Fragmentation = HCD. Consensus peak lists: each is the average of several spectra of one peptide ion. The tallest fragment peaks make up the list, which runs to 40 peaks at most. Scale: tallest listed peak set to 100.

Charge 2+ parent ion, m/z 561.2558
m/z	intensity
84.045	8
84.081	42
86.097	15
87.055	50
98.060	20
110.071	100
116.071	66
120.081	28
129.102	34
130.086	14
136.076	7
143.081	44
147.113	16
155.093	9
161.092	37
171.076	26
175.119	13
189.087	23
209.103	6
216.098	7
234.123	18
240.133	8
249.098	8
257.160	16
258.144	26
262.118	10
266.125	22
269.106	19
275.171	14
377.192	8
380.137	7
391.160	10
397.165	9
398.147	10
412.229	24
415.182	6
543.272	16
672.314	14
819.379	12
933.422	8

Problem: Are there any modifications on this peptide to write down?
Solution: The answer is no.

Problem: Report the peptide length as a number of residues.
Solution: A total of 9 residues.

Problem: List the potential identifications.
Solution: STNFEMHQK - very high, 99%

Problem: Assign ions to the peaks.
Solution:
mz,ion
84.05,immonium E-H2O
84.08,immonium K-NH3
87.06,immonium N
110.07,immonium H
120.08,immonium F
129.10,y1-H2O
130.09,y1-NH3
147.11,y1
161.09,a2
171.08,b2-H2O
189.09,b2
216.10,int(TN)
234.12,int(NF-CO)
257.16,y2-H2O
258.14,y2-NH3
262.12,int(NF)
266.13,int(HQ)
269.11,int(MH)
275.17,y2
380.14,int(EMH-H2O)
391.16,int(NFE)
397.17,int(MHQ)
398.15,int(EMH)
412.23,y3
543.27,y4
672.31,y5
819.38,y6
933.42,y7

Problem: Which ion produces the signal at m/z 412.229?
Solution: The ion at m/z 412.229 is y3, corresponding to the last 3 residues (HQK), charge 1+.